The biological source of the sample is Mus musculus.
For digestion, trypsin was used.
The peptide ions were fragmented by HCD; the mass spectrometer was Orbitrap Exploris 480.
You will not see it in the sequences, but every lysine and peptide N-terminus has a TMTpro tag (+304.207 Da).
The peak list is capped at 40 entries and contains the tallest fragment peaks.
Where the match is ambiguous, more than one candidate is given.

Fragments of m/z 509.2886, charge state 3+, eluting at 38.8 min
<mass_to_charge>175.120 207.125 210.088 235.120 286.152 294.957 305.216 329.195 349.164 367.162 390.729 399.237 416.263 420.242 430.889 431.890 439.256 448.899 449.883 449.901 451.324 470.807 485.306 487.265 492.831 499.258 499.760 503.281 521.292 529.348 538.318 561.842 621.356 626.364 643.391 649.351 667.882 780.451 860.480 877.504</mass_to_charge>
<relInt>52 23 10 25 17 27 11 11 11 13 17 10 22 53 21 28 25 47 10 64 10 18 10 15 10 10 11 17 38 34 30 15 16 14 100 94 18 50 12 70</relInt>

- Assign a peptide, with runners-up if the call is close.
  DTQPHNILQR
Certainty: 0.99

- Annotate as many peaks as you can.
  175.12 (y1), 416.26 (y3), 529.35 (y4), 643.39 (y5), 780.45 (y6), 390.73 (y6²⁺), 877.50 (y7), 439.26 (y7²⁺), 503.28 (y8²⁺), 420.24 (b1), 521.29 (b2), 649.35 (b3), 499.26 (b6²⁺), 286.15 (y2-NH3), 399.24 (y3-NH3), 626.36 (y5-NH3), 860.48 (y7-NH3), 621.36 (a3), 207.13 (PH-CO internal), 235.12 (PH internal), 349.16 (PHN internal), 305.22 (intact tag), 499.76 (b6²⁺ iso1)